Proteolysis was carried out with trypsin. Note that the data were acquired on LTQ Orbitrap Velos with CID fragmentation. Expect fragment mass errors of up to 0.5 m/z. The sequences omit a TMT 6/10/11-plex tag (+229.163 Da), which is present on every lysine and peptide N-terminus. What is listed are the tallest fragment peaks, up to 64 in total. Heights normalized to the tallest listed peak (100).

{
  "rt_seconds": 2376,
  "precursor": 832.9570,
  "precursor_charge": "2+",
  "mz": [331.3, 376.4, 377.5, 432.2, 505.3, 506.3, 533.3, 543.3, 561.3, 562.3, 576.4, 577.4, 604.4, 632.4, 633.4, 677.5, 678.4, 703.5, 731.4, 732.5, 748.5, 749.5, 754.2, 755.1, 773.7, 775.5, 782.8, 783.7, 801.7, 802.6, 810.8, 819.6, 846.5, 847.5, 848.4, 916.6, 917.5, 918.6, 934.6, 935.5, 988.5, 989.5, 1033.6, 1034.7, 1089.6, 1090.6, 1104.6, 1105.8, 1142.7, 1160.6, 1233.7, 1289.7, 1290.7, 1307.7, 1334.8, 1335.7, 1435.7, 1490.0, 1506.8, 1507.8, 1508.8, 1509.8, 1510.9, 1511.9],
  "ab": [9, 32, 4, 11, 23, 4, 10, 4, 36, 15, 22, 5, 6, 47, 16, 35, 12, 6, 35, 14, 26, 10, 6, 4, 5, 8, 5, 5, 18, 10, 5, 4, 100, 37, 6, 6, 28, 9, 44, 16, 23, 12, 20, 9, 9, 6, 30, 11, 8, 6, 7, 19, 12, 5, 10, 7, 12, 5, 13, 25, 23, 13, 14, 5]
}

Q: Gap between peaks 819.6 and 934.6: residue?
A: That is a gap of 115.0, so it matches aspartate (D) (residue mass 115.0).

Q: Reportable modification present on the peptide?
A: The answer is no.

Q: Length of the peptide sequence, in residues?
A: It contains 12 residues.

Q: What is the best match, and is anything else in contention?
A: TTEAVDAATAEK
Assignment confidence: 99%

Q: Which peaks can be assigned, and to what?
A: 376.4 y1; 505.3 y2; 576.4 y3; 677.5 y4; 748.5 y5; 819.6 y6; 934.6 y7; 1033.6 y8; 1104.6 y9; 1233.7 y10; 1334.8 y11; 331.3 b1; 432.2 b2; 561.3 b3; 632.4 b4; 731.4 b5; 846.5 b6; 917.5 b7; 988.5 b8; 1089.6 b9; 1160.6 b10; 1289.7 b11; 916.6 y7-H2O; 543.3 b3-H2O; 1142.7 b10-H2O; 533.3 a3; 604.4 a4; 703.5 a5; 377.5 y1 isotope; 506.3 y2 isotope; 562.3 b3 isotope; 577.4 y3 isotope; 633.4 b4 isotope; 678.4 y4 isotope; 732.5 b5 isotope; 749.5 y5 isotope; 847.5 b6 isotope; 918.6 b7 isotope; 935.5 y7 isotope; 989.5 b8 isotope; 1034.7 y8 isotope; 1090.6 b9 isotope; 1105.8 y9 isotope; 1290.7 b11 isotope; 1335.7 y11 isotope

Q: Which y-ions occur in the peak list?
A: y1, y2, y3, y4, y5, y6, y7, y8, y9, y10 and y11.